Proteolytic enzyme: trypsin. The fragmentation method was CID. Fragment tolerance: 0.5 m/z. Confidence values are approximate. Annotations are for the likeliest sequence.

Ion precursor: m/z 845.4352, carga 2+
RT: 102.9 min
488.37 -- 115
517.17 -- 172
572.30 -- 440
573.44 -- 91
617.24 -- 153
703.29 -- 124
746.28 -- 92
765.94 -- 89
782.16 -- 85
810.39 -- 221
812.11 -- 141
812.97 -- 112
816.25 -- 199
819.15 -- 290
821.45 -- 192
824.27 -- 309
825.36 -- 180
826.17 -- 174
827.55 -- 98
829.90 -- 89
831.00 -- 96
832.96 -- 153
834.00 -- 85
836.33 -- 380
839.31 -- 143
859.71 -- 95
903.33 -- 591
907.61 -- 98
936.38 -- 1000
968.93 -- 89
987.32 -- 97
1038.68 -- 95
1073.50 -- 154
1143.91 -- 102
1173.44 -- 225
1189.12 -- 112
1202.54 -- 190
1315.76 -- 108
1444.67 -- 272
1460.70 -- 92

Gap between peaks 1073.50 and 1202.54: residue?
Difference 129.04, in line with glutamate (E) (residue mass 129.04).

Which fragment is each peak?
836.33 [p-18^2]; 1444.67 [b10]; 1173.44 [y9]; 816.25 [b5]; 1202.54 [b8]; 517.17 [b3]; 1073.50 [b7]; 617.24 [y5]; 703.29 [b4]; 488.37 [y4]; 1315.76 [b9]; 987.32 [y8]; 746.28 [y6]

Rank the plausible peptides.
[TMT6plex]-SAEWLQEELEAR
Confidence in the match: 99%